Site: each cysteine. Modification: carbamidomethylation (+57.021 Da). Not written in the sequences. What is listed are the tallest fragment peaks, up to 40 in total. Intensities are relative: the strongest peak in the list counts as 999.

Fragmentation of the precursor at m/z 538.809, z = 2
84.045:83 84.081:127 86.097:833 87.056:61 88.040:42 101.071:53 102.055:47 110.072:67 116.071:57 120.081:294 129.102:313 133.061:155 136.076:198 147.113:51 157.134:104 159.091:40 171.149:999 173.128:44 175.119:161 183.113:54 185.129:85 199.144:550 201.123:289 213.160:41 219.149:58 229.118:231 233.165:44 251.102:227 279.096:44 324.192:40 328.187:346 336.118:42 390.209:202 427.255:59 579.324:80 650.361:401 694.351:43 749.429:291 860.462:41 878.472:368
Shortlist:
#1 VVEVLFSQR (99%)
Modified residues: none | Chemical formula: C49H81N13O14 | Monoisotopic mass: 1075.6026 Da | Intensity explained: 73% | Backbone bonds with an ion: 5 of 8 | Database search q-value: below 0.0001 | From protein: Acetyl-coenzyme A synthetase, cytoplasmic (acss2l, A0A8C4IUQ1) | Position in protein: 678-686 | Neutral mass: 1075.603 Da
Annotated peaks: 84.045 imm. E-H2O, 86.097 imm. L/I, 101.071 imm. Q, 102.055 imm. E, 120.081 imm. F, 171.149 a2, 175.119 y1, 199.144 b2, 201.123 int VE-CO, 213.160 int VL, 229.118 int VE, 328.187 b3, 390.209 y3, 427.255 b4, 650.361 y5, 749.429 y6, 860.462 y7-H2O, 878.472 y7

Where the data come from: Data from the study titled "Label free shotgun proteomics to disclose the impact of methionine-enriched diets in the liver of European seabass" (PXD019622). The material is from Dicentrarchus labrax. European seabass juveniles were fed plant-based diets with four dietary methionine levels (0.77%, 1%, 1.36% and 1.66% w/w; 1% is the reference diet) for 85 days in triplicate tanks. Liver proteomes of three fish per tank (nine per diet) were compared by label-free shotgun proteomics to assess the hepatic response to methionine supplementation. Experimental condition: material: liver; time: 85 days of feeding. Enzymatic digestion was performed using trypsin. Recorded on Q Exactive.